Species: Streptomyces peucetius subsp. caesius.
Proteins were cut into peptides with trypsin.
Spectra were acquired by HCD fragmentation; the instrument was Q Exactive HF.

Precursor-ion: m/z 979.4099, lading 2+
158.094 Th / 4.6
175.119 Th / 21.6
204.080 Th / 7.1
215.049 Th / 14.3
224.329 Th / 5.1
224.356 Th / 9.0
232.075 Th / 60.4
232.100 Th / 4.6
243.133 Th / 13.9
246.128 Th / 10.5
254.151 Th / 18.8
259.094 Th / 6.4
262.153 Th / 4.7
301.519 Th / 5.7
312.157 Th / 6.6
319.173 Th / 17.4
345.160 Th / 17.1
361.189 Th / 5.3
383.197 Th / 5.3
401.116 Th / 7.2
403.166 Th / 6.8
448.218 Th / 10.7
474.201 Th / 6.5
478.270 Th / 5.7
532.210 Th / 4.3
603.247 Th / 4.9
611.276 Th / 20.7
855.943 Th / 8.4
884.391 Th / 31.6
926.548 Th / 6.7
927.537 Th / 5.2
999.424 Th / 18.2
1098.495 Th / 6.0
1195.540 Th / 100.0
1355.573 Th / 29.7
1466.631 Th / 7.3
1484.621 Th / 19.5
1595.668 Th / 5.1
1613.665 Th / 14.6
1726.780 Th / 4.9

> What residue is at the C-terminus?
Arginine (R)

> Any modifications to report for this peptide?
Yes, it is modified: carbamidomethylation on C2, carbamidomethylation on C6 and carbamidomethylation on C10.

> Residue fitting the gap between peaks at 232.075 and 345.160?
The step is 113.085; leucine or isoleucine (L/I) has residue mass 113.084 and matches it.

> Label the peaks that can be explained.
[(175.119, "y1+"), (262.153, "y2+"), (319.173, "y3+"), (448.218, "y4+"), (611.276, "y5+"), (884.391, "y7+"), (999.424, "y8+"), (1098.495, "y9+"), (1195.540, "y10+"), (1355.573, "y11+"), (1484.621, "y12+"), (1613.665, "y13+"), (232.075, "b2+"), (345.160, "b3+"), (474.201, "b4+"), (603.247, "b5+"), (158.094, "y1-NH3+"), (1466.631, "y12-H2O+"), (1595.668, "y13-H2O+"), (204.080, "a2+"), (243.133, "IE internal"), (259.094, "EE internal"), (312.157, "PVD internal"), (403.166, "C(+57.02)IE internal"), (532.210, "C(+57.02)IEE internal")]

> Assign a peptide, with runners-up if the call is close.
AC(+57.02)IEEC(+57.02)PVDC(+57.02)IYEGSR
Estimated confidence: 0.99

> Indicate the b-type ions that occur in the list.
b2, b3, b4 and b5.

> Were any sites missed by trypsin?
Missed cleavages: none.